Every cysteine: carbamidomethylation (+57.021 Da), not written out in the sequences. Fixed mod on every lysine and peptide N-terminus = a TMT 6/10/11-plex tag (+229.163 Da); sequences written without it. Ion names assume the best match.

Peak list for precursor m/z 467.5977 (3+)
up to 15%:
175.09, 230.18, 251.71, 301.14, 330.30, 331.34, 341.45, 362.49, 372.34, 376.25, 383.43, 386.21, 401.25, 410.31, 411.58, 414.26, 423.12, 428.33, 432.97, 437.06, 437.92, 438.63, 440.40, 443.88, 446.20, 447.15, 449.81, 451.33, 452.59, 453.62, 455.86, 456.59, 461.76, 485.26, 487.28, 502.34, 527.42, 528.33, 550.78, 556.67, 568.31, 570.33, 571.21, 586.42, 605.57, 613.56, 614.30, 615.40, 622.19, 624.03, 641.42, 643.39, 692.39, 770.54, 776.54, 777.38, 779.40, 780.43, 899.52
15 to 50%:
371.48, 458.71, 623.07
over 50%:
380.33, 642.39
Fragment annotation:
175.09	y1
502.34	y4
251.71	y4 2+
380.33	y6 2+
437.92	y7 2+
550.78	y9 2+
301.14	b1
414.26	b2
527.42	b3
642.39	b4
770.54	b5
899.52	b6
371.48	y6-H2O 2+
485.26	y4-NH3 or y8-H2O 2+
528.33	b3 13C
643.39	b4 13C
Ranked matches:
- ALLDQEGNRR: very high
Matched intensity: 60% | Bond coverage: 7 of 9 | Source protein: RAS guanyl-releasing protein 2 (Rasgrp2, Q9QUG9) | Residues: 105-114 | Organism: Mus musculus | Stretches of unproven order: G7-R9

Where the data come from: The sample was prepared from Mus musculus. The peptides result from digestion with trypsin. Instrument = Orbitrap Fusion Lumos; fragmentation = CID. Fragment m/z values are accurate only to about 0.5.